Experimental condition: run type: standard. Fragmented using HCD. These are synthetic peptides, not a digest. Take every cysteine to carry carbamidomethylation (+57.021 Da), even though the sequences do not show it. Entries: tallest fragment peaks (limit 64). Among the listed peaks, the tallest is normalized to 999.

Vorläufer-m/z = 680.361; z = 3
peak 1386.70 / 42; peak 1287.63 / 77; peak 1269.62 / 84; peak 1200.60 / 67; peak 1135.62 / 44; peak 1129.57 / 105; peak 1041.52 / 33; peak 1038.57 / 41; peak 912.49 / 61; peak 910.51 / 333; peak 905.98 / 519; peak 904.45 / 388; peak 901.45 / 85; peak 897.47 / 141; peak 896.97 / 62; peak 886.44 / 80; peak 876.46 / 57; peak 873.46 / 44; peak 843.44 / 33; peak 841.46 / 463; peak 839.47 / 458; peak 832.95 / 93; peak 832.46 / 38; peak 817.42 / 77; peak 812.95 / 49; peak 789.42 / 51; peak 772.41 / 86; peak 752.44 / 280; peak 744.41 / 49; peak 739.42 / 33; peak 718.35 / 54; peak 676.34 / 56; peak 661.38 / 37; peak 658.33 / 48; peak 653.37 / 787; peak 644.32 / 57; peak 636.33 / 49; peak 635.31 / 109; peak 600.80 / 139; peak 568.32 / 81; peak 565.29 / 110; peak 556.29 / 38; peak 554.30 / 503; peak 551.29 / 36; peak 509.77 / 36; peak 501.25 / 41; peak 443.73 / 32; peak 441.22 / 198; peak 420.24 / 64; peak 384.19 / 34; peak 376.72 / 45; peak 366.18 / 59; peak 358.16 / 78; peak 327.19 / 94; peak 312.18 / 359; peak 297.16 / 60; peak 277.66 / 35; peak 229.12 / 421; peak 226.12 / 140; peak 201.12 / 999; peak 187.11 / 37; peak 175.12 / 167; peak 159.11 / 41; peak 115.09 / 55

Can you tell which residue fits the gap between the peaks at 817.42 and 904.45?
A residue mass of 87.03, that of serine (S), matches the observed gap of 87.03.

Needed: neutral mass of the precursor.
Computed: 2038.061 Da. Method: (m/z − 1.00728) × 3.

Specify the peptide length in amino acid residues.
The peptide has 18 residues.

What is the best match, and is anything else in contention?
DLEGFRVSPQASVVLEHR, 0.99

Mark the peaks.
159.11 -> int(VS-CO) | 175.12 -> y1 | 187.11 -> int(VS) | 201.12 -> a2 | 226.12 -> int(PQ) | 229.12 -> b2 | 277.66 -> y4 2+ | 297.16 -> int(PQA) | 312.18 -> y2 | 327.19 -> y5 2+ | 358.16 -> b3 | 376.72 -> y6 2+ | 384.19 -> int(SPQA) | 420.24 -> y7 2+ | 441.22 -> y3 | 443.73 -> b8-H2O 2+ | 501.25 -> b9 2+ | 554.30 -> y4 | 565.29 -> b10 2+ | 568.32 -> y10 2+ | 600.80 -> b11 2+ | 635.31 -> b12-H2O 2+ | 644.32 -> b12 2+ | 653.37 -> y5 | 718.35 -> b6 | 739.42 -> y13 2+ | 752.44 -> y6 | 789.42 -> a7 | 812.95 -> y14 2+ | 817.42 -> b7 | 832.46 -> y15-H2O 2+ | 832.95 -> y15-NH3 2+ | 839.47 -> y7 | 841.46 -> y15 2+ | 876.46 -> a8 | 886.44 -> b8-H2O | 896.97 -> y16-H2O 2+ | 897.47 -> y16-NH3 2+ | 904.45 -> b8 | 905.98 -> y16 2+ | 910.51 -> y8 | 1038.57 -> y9 | 1129.57 -> b10 | 1135.62 -> y10 | 1200.60 -> b11 | 1269.62 -> b12-H2O | 1287.63 -> b12 | 1386.70 -> b13

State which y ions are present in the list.
y1, y2, y3, y4, y5, y6, y7, y8, y9, y10, y13, y14, y15 and y16.

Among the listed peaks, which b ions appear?
b2, b3, b6, b7, b8, b9, b10, b11, b12 and b13.